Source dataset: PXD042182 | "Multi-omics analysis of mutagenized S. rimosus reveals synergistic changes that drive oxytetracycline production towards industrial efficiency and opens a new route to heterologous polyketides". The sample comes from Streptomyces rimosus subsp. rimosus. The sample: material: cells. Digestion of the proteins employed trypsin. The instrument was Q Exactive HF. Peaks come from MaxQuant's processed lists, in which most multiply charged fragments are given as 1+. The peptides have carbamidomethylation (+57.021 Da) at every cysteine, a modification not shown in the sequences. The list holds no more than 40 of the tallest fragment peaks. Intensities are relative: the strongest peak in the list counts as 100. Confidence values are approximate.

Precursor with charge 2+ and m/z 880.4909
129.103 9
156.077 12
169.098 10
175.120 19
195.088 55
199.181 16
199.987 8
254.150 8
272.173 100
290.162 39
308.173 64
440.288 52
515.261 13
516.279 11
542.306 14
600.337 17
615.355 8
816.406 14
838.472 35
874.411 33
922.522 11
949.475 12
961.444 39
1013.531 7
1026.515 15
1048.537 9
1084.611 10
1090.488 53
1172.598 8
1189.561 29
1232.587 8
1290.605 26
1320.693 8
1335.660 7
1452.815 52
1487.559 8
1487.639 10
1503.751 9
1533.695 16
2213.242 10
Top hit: HGIPATVFVPETAPPVK - good, 90%
Formula: C83H130N20O22 | Theoretical neutral mass: 1758.9669 Da | Precursor error: +0.2 ppm | Matched intensity: 39% | Backbone bonds with an ion: 5 of 16 | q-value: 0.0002 | Neutral mass: 1758.967 Da
Peak identities:
mz,ion
129.103,y1-H2O
195.088,b2
290.162,b3-H2O
308.173,b3
440.288,y4
615.355,internal PATVFV
838.472,y8
922.522,b9
1084.611,y10
1320.693,b13
1452.815,y14